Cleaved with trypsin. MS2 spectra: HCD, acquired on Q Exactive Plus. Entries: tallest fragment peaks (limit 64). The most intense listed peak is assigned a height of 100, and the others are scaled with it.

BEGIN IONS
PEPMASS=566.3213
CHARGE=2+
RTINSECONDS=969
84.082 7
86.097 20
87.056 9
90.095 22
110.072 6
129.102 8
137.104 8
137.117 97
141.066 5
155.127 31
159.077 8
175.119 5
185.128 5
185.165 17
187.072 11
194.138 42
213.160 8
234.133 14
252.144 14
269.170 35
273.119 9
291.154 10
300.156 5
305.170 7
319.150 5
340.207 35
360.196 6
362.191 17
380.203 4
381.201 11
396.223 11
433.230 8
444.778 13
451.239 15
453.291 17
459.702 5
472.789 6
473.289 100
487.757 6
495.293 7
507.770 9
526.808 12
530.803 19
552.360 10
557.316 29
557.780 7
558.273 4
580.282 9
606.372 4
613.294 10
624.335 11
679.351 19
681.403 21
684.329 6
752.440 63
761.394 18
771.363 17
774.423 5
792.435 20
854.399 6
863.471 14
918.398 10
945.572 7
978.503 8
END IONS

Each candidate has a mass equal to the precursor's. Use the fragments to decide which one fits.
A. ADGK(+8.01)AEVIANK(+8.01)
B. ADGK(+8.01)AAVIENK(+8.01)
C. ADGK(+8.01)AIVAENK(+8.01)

The peptide is ADGK(+8.01)AEVIANK(+8.01) (A).

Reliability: very strong
Labelled peaks: 155.127 y1 | 269.170 y2 | 340.207 y3 | 453.291 y4 | 552.360 y5 | 681.403 y6 | 752.440 y7 | 444.778 y8(2+) | 945.572 y9 | 473.289 y9(2+) | 530.803 y10(2+) | 187.072 b2 | 380.203 b4 | 451.239 b5 | 580.282 b6 | 679.351 b7 | 792.435 b8 | 863.471 b9 | 137.117 y1-H2O | 252.144 y2-NH3 | 362.191 b4-H2O | 433.230 b5-H2O | 774.423 b8-H2O | 159.077 a2 | 557.316 precursor-H2O(2+) | 185.128 IA internal | 185.165 VI-CO internal | 194.138 GK(+8.01) internal | 213.160 VI internal | 300.156 AEV internal | 86.097 immonium L/I | 87.056 immonium N